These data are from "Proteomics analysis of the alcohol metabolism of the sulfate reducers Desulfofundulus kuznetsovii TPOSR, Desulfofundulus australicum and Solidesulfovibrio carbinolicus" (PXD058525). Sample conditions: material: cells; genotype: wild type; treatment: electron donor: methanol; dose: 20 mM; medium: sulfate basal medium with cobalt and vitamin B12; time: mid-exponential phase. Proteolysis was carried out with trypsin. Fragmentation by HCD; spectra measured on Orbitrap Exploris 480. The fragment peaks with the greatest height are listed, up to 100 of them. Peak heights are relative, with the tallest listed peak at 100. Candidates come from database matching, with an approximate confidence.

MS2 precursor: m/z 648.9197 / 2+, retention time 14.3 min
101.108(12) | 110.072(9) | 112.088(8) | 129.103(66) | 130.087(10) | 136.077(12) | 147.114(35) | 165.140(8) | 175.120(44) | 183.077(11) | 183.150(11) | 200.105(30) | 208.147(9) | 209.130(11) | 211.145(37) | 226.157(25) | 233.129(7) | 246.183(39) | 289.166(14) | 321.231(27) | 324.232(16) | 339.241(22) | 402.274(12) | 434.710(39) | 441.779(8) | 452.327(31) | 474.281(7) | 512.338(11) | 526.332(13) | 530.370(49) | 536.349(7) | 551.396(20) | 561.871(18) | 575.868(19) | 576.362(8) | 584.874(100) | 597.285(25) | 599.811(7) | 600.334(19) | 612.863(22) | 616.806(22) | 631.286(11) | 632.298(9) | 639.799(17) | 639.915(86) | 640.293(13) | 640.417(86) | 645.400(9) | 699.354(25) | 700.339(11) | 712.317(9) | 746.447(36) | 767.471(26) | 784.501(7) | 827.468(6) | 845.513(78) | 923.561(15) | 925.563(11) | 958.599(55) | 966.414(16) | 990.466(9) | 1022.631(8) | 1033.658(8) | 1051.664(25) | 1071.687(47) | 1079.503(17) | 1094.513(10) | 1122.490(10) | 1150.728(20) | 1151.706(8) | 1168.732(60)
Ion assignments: y1 +K at 147.114 | y2 +V at 246.183 | y4 +GV at 402.274 | y5 +K at 530.370 | y6 +D at 645.400 | y7 +T at 746.447 | y8 +V at 845.513 | y9 +I at 958.599 | y10 +L at 1071.687 | y10++ at 536.349 | y11 +P at 1168.732 | y11++ at 584.874 | b2 +KP at 226.157 | b3 +L at 339.241 | b4 +I at 452.327 | b5 +V at 551.396 | b7 +TD at 767.471 | b10 +KGV at 1051.664 | b10++ at 526.332 | b11 +V at 1150.728 | b11++ at 575.868 | y1-H2O at 129.103 | y1-NH3 at 130.087 | y11-NH3 at 1151.706 | y11-NH3++ at 576.362 | b2-H2O at 208.147 | b2-NH3 at 209.130 | b3-H2O at 321.231 | b10-H2O at 1033.658 | a1 at 101.108 | p-H2O++ at 639.915 | int(PL-CO) at 183.150 | int(PL) at 211.145 | int(PLI) at 324.232 | p-H2O++ isotope at 640.417
Proposed peptides:
#1 KPLIVTDKGVVK	0.99
Monoisotopic mass: 1295.8177 Da
Intensity explained: 68%
Cleavages seen: 10 of 11
Measured neutral mass: 1295.825 Da
Peptide ends: one end was not made by the enzyme
Residues the ladder does not order: G9-V10